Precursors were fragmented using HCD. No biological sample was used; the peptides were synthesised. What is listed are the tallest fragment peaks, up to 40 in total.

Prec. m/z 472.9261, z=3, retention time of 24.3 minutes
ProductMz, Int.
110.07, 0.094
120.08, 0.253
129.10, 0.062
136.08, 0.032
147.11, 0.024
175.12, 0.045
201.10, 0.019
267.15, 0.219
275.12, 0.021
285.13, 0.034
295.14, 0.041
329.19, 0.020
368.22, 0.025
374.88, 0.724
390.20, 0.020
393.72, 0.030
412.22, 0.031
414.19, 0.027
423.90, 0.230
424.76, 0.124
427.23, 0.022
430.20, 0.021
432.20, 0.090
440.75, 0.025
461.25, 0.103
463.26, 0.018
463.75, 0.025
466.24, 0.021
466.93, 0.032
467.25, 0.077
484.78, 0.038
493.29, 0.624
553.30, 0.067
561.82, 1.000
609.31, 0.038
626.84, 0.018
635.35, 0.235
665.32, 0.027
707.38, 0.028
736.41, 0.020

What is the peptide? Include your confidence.
FFHHLLRYQR (very high)

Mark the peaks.
110.07 [Imm-H], 120.08 [Imm-F], 136.08 [Imm-Y], 175.12 [y1], 267.15 [a2], 275.12 [int HH], 285.13 [b4++], 295.14 [b2], 329.19 [y7+++], 368.22 [y5++], 374.88 [y8+++], 414.19 [b3-H2O], 423.90 [y9+++], 424.76 [y6++], 432.20 [b3], 466.24 [y3], 466.93 [prec-H2O+++], 467.25 [prec-NH3+++], 484.78 [y7-NH3++], 493.29 [y7++], 553.30 [y8-NH3++], 561.82 [y8++], 626.84 [y9-NH3++], 635.35 [y9++]